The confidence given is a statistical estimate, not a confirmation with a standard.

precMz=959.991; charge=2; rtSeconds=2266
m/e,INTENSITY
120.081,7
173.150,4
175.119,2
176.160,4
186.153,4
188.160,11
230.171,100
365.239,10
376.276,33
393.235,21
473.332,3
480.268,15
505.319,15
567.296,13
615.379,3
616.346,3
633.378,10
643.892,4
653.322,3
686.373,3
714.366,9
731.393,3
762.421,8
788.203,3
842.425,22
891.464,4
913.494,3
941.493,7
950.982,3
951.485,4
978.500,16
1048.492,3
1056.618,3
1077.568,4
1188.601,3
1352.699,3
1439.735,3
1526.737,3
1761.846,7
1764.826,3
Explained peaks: 120.081 (F immonium), 230.171 (cleaved tag), 365.239 (a1), 376.276 (y1), 393.235 (b1), 480.268 (b2), 505.319 (y2), 567.296 (b3), 616.346 (y3-NH3), 633.378 (y3), 686.373 (a4), 714.366 (b4), 762.421 (y4), 842.425 (b5), 891.464 (y5), 913.494 (a6), 941.493 (b6), 950.982 (prec-H2O 2+), 951.485 (prec-NH3 2+), 978.500 (y6), 1077.568 (y7), 1188.601 (y8-NH3), 1352.699 (y9), 1439.735 (y10)
Potential peptides:
1) (tmt)-YSSFQVSEEQEK(tmt) | fairly confident
Mods: a TMT 6/10/11-plex tag on the N-terminus and a TMT 6/10/11-plex tag on K12
Molecular formula: C79[13C]8H133N17[15N]2O29
Calculated mass: 1917.9726 Da
Matched intensity: 84%
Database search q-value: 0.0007
Precursor neutral mass: 1917.967 Da

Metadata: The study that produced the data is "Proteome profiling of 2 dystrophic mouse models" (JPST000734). The origin of the sample is Mus musculus. Sample conditions: strain: C57BL/6 background; material: tibialis anterior muscle; health: mixed: healthy and Duchenne muscular dystrophy models; multiplexed genotypes: wild type, mdx, mdx52 (3 mice each); fraction: IEF fraction 41. The proteins underwent trypsin digestion. Setup: Q Exactive, HCD.